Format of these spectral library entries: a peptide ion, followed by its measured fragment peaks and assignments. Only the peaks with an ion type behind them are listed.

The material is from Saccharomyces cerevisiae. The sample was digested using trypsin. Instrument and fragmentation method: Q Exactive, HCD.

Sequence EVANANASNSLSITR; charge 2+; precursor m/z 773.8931
175.120 = 17 (y1) | 186.088 = 40 (internal AN) | 201.123 = 38 (a2) | 211.107 = 8 (b2-H2O) | 229.118 = 17 (b2) | 257.123 = 11 (internal ANA) | 276.167 = 35 (y2) | 282.145 = 18 (b3-H2O) | 389.250 = 14 (y3) | 467.225 = 25 (b5-H2O) |
468.213 = 14 (b5-NH3) | 476.285 = 35 (y4) | 485.236 = 20 (b5) | 582.254 = 13 (b6-NH3) | 589.366 = 11 (y5) | 652.299 = 10 (b7-H2O) | 653.298 = 12 (b7-NH3) | 676.399 = 20 (y6) | 765.382 = 14 (prec-NH3(2+)) | 790.443 = 27 (y7) |
877.474 = 100 (y8) | 948.515 = 71 (y9) | 1045.532 = 14 (y10-NH3) | 1062.556 = 68 (y10) | 1133.596 = 41 (y11) | 1247.638 = 25 (y12) | 1318.661 = 12 (y13)
Confidence: 99%

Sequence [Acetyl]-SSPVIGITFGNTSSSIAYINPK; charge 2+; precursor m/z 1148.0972
169.133 = 11 (internal PV-CO) | 197.129 = 15 (internal PV) | 226.155 = 7 (y2-H2O) | 244.166 = 46 (y2) | 272.161 = 10 (internal GIT) | 284.161 = 11 (internal SPV) | 296.125 = 12 (b3-H2O) | 314.136 = 40 (b3) | 341.180 = 9 (y3-NH3) | 358.209 = 74 (y3) |
367.236 = 9 (internal PVIG) | 385.247 = 13 (internal IGIT) | 395.194 = 10 (b4-H2O) | 413.205 = 100 (b4) | 471.294 = 20 (y4) | 526.287 = 50 (b5) | 583.310 = 69 (b6) | 634.355 = 24 (y5) | 696.396 = 15 (b7) | 705.395 = 26 (y6) |
926.505 = 12 (b9-H2O) | 992.548 = 17 (y9) | 1079.573 = 20 (y10) | 1180.618 = 14 (y11) | 1294.674 = 13 (y12) | 1351.688 = 62 (y13) | 1498.761 = 40 (y14) | 1599.806 = 71 (y15) | 1769.902 = 56 (y17)
Confidence: 99%

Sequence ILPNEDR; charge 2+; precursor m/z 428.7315
70.066 = 26 (Imm-P) | 84.045 = 6 (Imm-E-H2O) | 86.097 = 100 (Imm-L/I) | 102.056 = 13 (Imm-E) | 175.119 = 12 (y1) | 199.181 = 61 (a2) | 212.103 = 3 (internal PN) | 227.176 = 21 (b2) | 290.147 = 5 (y2) | 307.134 = 8 (y5-NH3(2+)) |
315.646 = 93 (y5(2+)) | 372.188 = 7 (y6(2+)) | 533.232 = 10 (y4) | 630.285 = 82 (y5)
Confidence: 98%